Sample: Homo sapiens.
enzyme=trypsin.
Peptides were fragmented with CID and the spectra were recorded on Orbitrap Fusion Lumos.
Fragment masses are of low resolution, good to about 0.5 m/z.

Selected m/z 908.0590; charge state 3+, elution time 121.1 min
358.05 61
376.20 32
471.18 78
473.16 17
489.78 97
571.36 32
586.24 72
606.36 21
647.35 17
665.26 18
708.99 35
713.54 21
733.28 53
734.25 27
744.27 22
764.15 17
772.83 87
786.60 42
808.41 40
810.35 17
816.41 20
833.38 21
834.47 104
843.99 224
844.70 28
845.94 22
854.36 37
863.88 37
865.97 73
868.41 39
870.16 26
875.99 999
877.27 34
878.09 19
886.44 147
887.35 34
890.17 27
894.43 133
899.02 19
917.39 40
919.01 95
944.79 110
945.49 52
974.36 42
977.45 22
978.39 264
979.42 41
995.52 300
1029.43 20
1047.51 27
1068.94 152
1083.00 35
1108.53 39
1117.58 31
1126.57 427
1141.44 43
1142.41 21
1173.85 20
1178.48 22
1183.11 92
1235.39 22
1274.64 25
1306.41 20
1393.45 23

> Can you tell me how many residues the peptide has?
Number of residues: 25.

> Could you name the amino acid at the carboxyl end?
R, arginine.

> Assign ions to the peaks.
606.36 (y5) | 978.39 (y8 +PM[Oxidation]Q) | 489.78 (y8^2) | 1141.44 (y9 +Y) | 571.36 (y9^2) | 708.99 (y12^2 +SST) | 744.27 (y13^2 +A) | 772.83 (y14^2 +G) | 808.41 (y15^2 +A) | 865.97 (y16^2 +D) | 894.43 (y17^2 +G) | 944.79 (y18^2 +T) | 995.52 (y19^2 +T) | 1068.94 (y20^2 +F) | 1126.57 (y21^2 +D) | 1183.11 (y22^2 +I) | 358.05 (b3 +[Acetyl]-ADE) | 471.18 (b4 +I) | 586.24 (b5 +D) | 733.28 (b6 +F) | 834.47 (b7 +T) | 1178.48 (b11) | 1235.39 (b12 +G) | 1306.41 (b13 +A) | 1393.45 (b14 +S) | 1274.64 (b24^2) | 917.39 (b8-18) | 974.36 (b9-18) | 863.88 (b17-18^2) | 979.42 (y8 isotope) | 1142.41 (y9 isotope)

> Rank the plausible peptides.
[Acetyl]-ADEIDFTTGDAGASSTYPM[Oxidation]QC[Carbamidomethyl]SALR
Probability correct: 99%